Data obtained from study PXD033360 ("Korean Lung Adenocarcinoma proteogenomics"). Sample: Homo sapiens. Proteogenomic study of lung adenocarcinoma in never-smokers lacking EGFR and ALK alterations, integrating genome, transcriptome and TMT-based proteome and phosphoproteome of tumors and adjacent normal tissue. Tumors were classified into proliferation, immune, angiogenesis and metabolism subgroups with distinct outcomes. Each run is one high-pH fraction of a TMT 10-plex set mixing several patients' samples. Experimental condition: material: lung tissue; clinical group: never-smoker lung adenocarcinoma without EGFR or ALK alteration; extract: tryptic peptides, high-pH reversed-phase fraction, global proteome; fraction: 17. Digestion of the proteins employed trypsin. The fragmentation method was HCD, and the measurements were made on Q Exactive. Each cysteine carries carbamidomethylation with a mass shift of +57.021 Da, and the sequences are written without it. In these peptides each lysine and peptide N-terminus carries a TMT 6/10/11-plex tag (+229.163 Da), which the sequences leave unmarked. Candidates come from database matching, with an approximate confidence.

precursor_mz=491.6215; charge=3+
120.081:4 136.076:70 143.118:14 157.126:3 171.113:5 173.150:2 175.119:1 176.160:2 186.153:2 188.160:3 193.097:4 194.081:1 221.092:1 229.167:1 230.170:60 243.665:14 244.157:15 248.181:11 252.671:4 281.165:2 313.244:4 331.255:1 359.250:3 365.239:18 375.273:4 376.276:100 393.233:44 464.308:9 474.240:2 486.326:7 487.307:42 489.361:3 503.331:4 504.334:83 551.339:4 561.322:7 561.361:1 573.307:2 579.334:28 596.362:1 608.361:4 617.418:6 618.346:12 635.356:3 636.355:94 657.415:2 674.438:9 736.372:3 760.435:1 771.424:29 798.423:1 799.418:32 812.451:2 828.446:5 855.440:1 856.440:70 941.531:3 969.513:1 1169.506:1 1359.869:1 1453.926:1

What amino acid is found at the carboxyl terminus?
K = lysine.

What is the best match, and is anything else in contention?
YVSGYGLQK (99%)

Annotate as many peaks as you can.
376.276 y1
504.334 y2
252.671 y2^2
617.418 y3
674.438 y4
393.233 b1
579.334 b3
636.355 b4
799.418 b5
856.440 b6
359.250 y1-17
486.326 y2-18
487.307 y2-17
244.157 y2-17^2
657.415 y4-17
561.322 b3-18
618.346 b4-18
365.239 a1
464.308 a2
551.339 a3
608.361 a4
771.424 a5
828.446 a6
143.118 GL-28 internal
171.113 GL internal
193.097 GY-28 internal
221.092 GY internal
136.076 immonium Y
230.170 tag ion

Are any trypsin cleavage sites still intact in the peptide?
No missed sites.

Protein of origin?
GPI-anchor transamidase component PIGT (PIGT, Q969N2), residues 357 to 365.

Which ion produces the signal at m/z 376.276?
At m/z 376.276: y1, corresponding to the last residue (K), charge 1+.

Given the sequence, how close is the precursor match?
m/z calculated: 491.6220. Resulting error: -0.9 ppm.